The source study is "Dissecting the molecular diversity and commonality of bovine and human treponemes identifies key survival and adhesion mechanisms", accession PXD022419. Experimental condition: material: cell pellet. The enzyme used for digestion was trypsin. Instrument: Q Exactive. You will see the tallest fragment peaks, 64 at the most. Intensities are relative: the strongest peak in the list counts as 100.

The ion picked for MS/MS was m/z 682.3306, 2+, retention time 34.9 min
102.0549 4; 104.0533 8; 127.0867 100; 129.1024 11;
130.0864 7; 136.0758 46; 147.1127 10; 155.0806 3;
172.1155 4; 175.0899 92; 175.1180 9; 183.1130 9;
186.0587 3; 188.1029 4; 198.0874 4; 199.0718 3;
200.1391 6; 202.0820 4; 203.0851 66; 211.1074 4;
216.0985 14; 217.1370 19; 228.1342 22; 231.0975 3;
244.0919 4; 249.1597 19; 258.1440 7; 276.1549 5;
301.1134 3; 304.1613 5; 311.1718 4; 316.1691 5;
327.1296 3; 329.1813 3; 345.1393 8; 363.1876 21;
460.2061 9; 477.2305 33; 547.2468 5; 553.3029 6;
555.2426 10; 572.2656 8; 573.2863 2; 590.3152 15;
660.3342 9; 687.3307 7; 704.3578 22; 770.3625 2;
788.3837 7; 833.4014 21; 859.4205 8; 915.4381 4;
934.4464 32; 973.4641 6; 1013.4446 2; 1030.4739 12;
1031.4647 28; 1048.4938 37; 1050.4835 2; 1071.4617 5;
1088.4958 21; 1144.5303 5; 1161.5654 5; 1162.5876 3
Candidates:
#1 AMINTENLNSEK, very strong
PTMs: none
Error: +1.3 ppm
Cleavages seen: 10 of 11
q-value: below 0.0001
Protein: Tyrosine--tRNA ligase (tyrS, A0A0B7H1I0)
Explained peaks:
147.1127 → y1+
276.1549 → y2+
363.1876 → y3+
477.2305 → y4+
590.3152 → y5+
704.3578 → y6+
833.4014 → y7+
934.4464 → y8+
1048.4938 → y9+
1161.5654 → y10+
203.0851 → b2+
316.1691 → b3+
1088.4958 → b10+
129.1024 → y1-H2O+
130.0864 → y1-NH3+
258.1440 → y2-H2O+
460.2061 → y4-NH3+
573.2863 → y5-NH3+
687.3307 → y6-NH3+
1030.4739 → y9-H2O+
1031.4647 → y9-NH3+
175.0899 → a2+
188.1029 → NT-CO internal
198.0874 → NT-H2O internal
200.1391 → IN-CO internal
202.0820 → NS internal
216.0985 → NT internal
228.1342 → IN internal
231.0975 → TE internal
244.0919 → EN internal
311.1718 → INT-H2O internal
327.1296 → NTE-H2O internal
329.1813 → INT internal
345.1393 → NTE internal
102.0549 → immonium E
104.0533 → immonium M